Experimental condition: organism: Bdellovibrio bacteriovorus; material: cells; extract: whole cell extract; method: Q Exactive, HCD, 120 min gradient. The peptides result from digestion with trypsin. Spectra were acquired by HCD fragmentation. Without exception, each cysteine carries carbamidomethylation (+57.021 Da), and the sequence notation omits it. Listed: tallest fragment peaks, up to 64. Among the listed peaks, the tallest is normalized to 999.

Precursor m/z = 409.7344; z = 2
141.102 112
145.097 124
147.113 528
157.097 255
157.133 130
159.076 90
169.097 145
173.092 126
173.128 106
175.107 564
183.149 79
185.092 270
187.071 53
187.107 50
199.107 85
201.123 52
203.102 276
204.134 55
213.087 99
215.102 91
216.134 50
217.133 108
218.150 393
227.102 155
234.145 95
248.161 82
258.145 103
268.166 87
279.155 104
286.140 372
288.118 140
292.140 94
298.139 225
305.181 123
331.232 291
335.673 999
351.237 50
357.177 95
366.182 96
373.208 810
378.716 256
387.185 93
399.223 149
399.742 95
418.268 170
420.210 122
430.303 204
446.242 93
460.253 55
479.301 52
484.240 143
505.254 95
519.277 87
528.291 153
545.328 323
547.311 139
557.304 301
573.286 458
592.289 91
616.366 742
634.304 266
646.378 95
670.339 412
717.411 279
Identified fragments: 147.113 -> y1 | 175.107 -> a2 | 185.092 -> b2-H2O | 201.123 -> y2-NH3 | 203.102 -> b2 | 218.150 -> y2 | 286.140 -> internal-ADV | 288.118 -> internal-TAD | 331.232 -> y3 | 387.185 -> internal-TADV | 399.223 -> internal-ADVL | 430.303 -> y4 | 545.328 -> y5 | 616.366 -> y6 | 717.411 -> y7
Proposed sequence: TTADVLAK (confident, 99%)
Error: -0.3 ppm
Backbone bonds with an ion: 7 of 7
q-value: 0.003
Source protein: Uncharacterized protein (Bd1668, Q6MMG3)
Protein's organism: Bdellovibrio bacteriovorus
Precursor neutral mass: 817.454 Da
Residues the ladder does not order: none